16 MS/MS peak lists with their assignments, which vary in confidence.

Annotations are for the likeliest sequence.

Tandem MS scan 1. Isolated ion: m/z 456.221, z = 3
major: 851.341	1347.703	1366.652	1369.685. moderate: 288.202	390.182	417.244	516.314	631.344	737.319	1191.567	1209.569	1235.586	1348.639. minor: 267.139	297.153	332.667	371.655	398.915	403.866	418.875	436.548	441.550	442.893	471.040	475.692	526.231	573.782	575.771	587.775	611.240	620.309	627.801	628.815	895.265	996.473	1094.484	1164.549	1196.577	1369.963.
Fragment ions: y_2 at 288.202 | y_3 at 417.244 | y_4 at 516.314 | b_7 at 851.341 | b_10-H2O++ at 587.775 | p at 1366.652
Candidates, best first: {"QC(+57.02)EGYRGVEIR": "fairly confident"}
Molecular formula: C56H91N19O19S | Protein: MICAL-like protein 1 (MICALL1, Q8N3F8) | Species: Homo sapiens

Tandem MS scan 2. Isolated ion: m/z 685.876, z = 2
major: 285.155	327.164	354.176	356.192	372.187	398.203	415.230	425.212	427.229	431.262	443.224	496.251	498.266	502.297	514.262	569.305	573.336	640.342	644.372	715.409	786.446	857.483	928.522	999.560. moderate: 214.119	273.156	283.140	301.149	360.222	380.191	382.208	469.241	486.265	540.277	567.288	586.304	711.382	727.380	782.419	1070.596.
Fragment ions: y_5 at 644.372 | y_6 at 715.409 | y_7 at 786.446 | y_8 at 857.483 | y_9 at 928.522 | b_4 at 443.224 | b_5 at 514.262 | b_8 at 727.380 | b_4-H2O at 425.212 | b_5-H2O at 496.251 | b_6-H2O at 567.288 | a_4 at 415.230 | a_5 at 486.265
Candidates, best first: {"(+42.01)-MAVVAAAAGWLLR": "fairly confident"}
Molecular formula: C63H103N17O15S | Protein: 2-oxoisovalerate dehydrogenase subunit beta, mitochondrial (BCKDHB, P21953) | Species: Homo sapiens

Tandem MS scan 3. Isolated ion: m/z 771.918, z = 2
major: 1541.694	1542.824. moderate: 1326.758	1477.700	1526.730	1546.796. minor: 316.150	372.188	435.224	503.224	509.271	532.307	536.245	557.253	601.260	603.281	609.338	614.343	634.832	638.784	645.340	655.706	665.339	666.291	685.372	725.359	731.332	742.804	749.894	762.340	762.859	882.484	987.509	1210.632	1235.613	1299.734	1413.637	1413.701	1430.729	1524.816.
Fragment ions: y_5 at 645.340 | y_10++ at 614.343 | y_11 at 1326.758 | b_3 at 316.150 | b_11 at 1210.632 | p at 1542.824
Candidates, best first: {"SEVIKNNLNPTWK": "fairly confident"}
Molecular formula: C69H111N19O21 | Protein: Copine-1 (CPNE1, Q99829) | Species: Homo sapiens

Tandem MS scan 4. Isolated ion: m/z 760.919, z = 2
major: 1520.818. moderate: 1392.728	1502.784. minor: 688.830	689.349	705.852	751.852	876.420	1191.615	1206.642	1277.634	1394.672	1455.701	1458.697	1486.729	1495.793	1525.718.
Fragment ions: y_9 at 1206.642 | y_10 at 1392.728 | p at 1520.818
Candidates, best first: {"KWLEEQLKQYR": "tentative"}

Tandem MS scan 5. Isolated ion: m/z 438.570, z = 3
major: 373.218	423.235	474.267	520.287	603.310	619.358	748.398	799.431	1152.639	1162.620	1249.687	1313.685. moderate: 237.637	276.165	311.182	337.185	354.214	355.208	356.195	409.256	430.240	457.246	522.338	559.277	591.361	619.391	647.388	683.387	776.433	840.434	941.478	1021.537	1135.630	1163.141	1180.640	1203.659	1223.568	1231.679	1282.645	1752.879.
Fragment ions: y_4 at 474.267 | y_4++ at 237.637 | y_5 at 603.310 | b_7++ at 356.195 | b_8 at 840.434 | p at 1313.685
Candidates, best first: {"GVRQAQAEDALR": "tentative"}

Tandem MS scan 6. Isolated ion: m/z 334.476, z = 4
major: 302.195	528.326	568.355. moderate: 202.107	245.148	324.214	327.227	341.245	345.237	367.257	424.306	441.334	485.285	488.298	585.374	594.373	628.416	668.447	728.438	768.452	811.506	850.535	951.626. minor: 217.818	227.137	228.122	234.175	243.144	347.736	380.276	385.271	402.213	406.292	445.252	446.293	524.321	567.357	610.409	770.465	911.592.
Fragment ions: y_5 at 628.416 | b_6 at 594.373 | b_9++ at 446.293
Candidates, best first: {"GGLRPLLALLRR": "fairly confident"}
Molecular formula: C60H111N21O13 | Protein: Armadillo repeat-containing protein 5 (ARMC5, Q96C12) | Species: Homo sapiens

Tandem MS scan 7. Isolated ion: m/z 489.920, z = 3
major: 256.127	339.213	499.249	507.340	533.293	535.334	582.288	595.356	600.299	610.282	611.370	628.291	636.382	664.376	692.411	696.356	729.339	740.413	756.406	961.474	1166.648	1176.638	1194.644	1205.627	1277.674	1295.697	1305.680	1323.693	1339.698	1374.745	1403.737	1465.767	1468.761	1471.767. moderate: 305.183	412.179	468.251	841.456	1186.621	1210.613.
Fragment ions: y_12 at 1339.698 | b_7 at 582.288 | y_6-NH3 at 740.413
Candidates, best first: {"GALGGEPEQRARAR": "tentative"}

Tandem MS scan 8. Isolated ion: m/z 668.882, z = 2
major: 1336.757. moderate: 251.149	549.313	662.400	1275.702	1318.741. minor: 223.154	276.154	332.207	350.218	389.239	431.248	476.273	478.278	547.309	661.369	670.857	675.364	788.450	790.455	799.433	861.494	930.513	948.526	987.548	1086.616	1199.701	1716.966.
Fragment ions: y_2 at 276.154 | y_3 at 389.239 | y_4 at 476.273 | y_5 at 547.309 | y_6 at 675.364 | y_7 at 788.450 | y_9 at 987.548 | y_10 at 1086.616 | y_11 at 1199.701 | b_2 at 251.149 | b_3 at 350.218 | b_4 at 478.278 | b_5 at 549.313 | b_6 at 662.400 | b_7 at 790.455 | b_8 at 861.494 | b_8++ at 431.248 | b_9 at 948.526 | b_3-H2O at 332.207 | b_9-H2O at 930.513 | a_2 at 223.154 | p at 1336.757
Candidates, best first: {"HLVQALQASLEK": "confident"}
Molecular formula: C59H101N17O18 | Protein: Golgin subfamily A member 3 (GOLGA3, Q08378) | Species: Homo sapiens

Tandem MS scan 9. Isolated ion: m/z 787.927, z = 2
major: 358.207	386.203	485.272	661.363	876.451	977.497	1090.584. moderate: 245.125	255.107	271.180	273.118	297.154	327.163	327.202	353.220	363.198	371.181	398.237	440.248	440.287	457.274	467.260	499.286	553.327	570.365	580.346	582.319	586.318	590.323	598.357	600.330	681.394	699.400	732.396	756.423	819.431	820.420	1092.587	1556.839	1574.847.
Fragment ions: y_8 at 876.451 | y_9 at 977.497 | b_6 at 598.357 | b_7 at 699.400 | b_6-H2O at 580.346 | b_7-H2O at 681.394 | a_6 at 570.365 | p at 1574.847 | int. ANS-H2O at 255.107 | int. ANS at 273.118 | int. LANS at 386.203
Candidates, best first: {"VLLANSTQADEGKTK": "tentative"}

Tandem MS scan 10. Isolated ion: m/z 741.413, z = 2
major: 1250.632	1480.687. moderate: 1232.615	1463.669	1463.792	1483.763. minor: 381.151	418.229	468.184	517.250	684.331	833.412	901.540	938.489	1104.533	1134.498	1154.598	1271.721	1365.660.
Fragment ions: y_8 at 901.540 | b_3 at 381.151 | b_4 at 468.184
Candidates, best first: {"EHNSILETALAKR": "fairly confident"}
Molecular formula: C63H108N20O21 | Protein: Golgin subfamily A member 3 (GOLGA3, Q08378) | Species: Homo sapiens

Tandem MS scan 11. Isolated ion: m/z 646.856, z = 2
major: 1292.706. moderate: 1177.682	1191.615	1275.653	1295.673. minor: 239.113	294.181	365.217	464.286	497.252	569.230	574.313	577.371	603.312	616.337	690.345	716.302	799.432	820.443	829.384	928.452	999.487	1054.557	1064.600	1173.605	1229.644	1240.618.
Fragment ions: y_8 at 1064.600 | y_9 at 1177.682 | b_5 at 603.312 | b_7 at 799.432 | y_4-NH3 at 574.313 | y_6-NH3 at 820.443 | p at 1292.706
Candidates, best first: {"DIVQFVPYRR": "fairly confident"}
Molecular formula: C60H93N17O15 | Protein: Copine-1 (CPNE1, Q99829) | Species: Homo sapiens

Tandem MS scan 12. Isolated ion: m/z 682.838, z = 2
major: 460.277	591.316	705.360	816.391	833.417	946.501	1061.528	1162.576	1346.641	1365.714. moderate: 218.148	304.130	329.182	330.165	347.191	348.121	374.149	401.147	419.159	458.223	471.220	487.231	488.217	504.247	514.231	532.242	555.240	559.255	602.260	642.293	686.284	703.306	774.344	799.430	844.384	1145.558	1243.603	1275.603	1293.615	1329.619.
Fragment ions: y_2 at 218.148 | y_3 at 347.191 | y_4 at 460.277 | y_5 at 591.316 | y_6 at 705.360 | y_7 at 833.417 | y_8 at 946.501 | y_9 at 1061.528 | y_10 at 1162.576 | y_11 at 1293.615 | b_3 at 304.130 | b_4 at 419.159 | b_5 at 532.242 | b_7 at 774.344 | y_3-H2O at 329.182 | y_3-NH3 at 330.165 | y_7-NH3 at 816.391 | y_10-NH3 at 1145.558 | y_11-H2O at 1275.603 | b_4-H2O at 401.147 | b_5-H2O at 514.231 | b_6-H2O at 642.293 | a_5 at 504.247 | int. MTD at 348.121 | int. QNM at 374.149 | int. TDLQ at 458.223 | int. DLQN at 471.220 | int. LQNM at 487.231 | int. NMLE at 488.217
Candidates, best first: {"AMTDLQNMLEAK": "confident"}
Molecular formula: C56H97N15O20S2 | Protein: Golgin subfamily A member 3 (GOLGA3, Q08378) | Species: Homo sapiens

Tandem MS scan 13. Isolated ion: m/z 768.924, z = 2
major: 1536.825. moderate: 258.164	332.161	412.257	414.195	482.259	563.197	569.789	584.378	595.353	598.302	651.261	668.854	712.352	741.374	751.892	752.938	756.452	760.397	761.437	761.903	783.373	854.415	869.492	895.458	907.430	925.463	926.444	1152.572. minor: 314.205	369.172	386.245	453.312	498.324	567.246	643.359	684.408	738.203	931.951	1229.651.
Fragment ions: y_4 at 598.302 | y_5 at 712.352 | y_6 at 783.373 | y_7 at 854.415 | y_8 at 925.463 | y_10 at 1152.572 | y_12++ at 668.854 | b_3 at 314.205 | b_5-NH3 at 482.259 | b_6-NH3 at 595.353 | p-NH3++ at 760.397 | p at 1536.825 | int. LIAN at 412.257
Candidates, best first: {"SLIANLAAANC(+57.02)YKK": "confident"}
Molecular formula: C67H113N19O20S | Protein: Adenosine kinase (ADK, P55263) | Species: Homo sapiens

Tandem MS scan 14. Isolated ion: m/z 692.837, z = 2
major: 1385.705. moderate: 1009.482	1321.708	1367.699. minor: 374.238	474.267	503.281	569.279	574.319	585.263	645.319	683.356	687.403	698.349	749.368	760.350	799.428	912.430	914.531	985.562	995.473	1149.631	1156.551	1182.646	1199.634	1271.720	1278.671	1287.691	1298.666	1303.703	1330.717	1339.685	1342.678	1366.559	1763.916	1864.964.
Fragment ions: y_6 at 749.368 | y_7 at 912.430 | y_8 at 1009.482 | y_9 at 1156.551
Candidates, best first: {"DLFPYEESKEK": "fairly confident"}
Molecular formula: C63H93N13O22 | Protein: Hepatoma-derived growth factor (HDGF, P51858) | Species: Homo sapiens

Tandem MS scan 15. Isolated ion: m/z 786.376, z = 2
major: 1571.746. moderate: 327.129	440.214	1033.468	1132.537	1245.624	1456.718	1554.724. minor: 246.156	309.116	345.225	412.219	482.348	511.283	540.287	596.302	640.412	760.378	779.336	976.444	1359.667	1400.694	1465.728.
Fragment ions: y_2 at 246.156 | y_3 at 345.225 | y_10 at 1245.624 | y_11 at 1359.667 | y_12 at 1456.718 | b_3 at 327.129 | b_3-H2O at 309.116 | p at 1571.746
Candidates, best first: {"DPNERDSWRAVAR": "fairly confident"}
Molecular formula: C65H102N24O22 | Protein: Isoform 3 of Kinesin-like protein KIF1B (KIF1B, O60333-3) | Species: Homo sapiens

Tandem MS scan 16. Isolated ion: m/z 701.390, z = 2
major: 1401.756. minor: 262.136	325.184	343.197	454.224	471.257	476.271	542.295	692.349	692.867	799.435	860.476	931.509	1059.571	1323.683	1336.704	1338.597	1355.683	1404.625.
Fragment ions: y_2 at 262.136 | y_4 at 476.271 | y_8 at 860.476 | y_9 at 931.509 | y_10 at 1059.571 | b_3 at 343.197 | b_4 at 471.257 | b_5 at 542.295 | b_3-H2O at 325.184 | b_4-NH3 at 454.224 | p-NH3++ at 692.867 | p at 1401.756
Candidates, best first: {"DKVQAGDVITIDK": "fairly confident"}
Molecular formula: C60H104N16O22 | Protein: RuvB-like 2 (RUVBL2, Q9Y230) | Species: Homo sapiens

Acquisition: Material from Homo sapiens was analysed. The protease here was trypsin. These spectra were measured on Q Exactive. Fragment peaks have been charge-reduced to 1+ wherever their charge could be determined.